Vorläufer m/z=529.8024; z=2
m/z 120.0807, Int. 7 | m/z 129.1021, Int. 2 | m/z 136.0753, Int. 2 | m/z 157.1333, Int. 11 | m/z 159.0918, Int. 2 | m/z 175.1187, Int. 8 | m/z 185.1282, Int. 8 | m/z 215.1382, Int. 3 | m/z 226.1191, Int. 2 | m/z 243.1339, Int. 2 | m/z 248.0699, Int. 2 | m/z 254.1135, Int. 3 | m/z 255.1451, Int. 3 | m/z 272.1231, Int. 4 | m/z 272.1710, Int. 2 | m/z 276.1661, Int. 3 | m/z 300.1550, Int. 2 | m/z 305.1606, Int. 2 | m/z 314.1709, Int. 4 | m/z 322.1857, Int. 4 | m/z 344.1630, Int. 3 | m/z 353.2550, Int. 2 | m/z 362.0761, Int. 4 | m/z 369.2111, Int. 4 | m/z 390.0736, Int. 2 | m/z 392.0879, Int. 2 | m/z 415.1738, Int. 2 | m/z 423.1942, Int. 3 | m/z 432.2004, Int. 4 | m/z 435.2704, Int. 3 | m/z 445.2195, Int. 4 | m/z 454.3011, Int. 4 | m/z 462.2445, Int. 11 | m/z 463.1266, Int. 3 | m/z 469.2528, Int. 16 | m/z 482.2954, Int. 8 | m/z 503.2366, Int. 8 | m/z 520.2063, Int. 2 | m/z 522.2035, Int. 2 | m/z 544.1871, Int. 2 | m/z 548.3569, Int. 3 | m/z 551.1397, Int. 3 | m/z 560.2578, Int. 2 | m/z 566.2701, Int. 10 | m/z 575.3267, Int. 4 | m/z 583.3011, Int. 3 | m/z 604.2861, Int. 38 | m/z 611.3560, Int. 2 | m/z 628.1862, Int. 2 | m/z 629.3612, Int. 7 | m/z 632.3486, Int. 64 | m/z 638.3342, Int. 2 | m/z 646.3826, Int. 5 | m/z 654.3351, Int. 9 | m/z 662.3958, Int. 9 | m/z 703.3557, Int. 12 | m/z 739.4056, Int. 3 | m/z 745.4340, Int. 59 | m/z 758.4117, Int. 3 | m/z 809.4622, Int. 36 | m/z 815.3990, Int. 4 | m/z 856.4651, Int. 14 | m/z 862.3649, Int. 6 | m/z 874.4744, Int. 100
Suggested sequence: ALELGLWTR
Match confidence: almost certain, 99%
Other candidates: n/a
PTMs: none; Chemical formula: C49H79N13O13; Precursor mass error: -1.7 ppm; Explained intensity: 53%; Backbone bonds with an ion: 7 of 8; Source protein: TNase-like domain-containing protein (PPAR00522_LOCUS2968, A0A7S0YB02); Order taken from the database: A1-L2
Interpreted peaks:
  157.1333 a2
  159.0918 imm. W
  175.1187 y1
  185.1282 b2
  215.1382 int LE-CO
  243.1339 int LE
  276.1661 y2
  300.1550 int ELG
  314.1709 b3
  445.2195 y3-NH3
  462.2445 y3
  575.3267 y4
  632.3486 y5
  745.4340 y6
  856.4651 y7-H2O
  874.4744 y7

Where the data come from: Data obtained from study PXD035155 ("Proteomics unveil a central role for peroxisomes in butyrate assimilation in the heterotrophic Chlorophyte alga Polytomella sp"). This one is from Polytomella sp. SAG 198.80. Proteolysis was carried out with trypsin. Acquisition instrument: Q Exactive HF.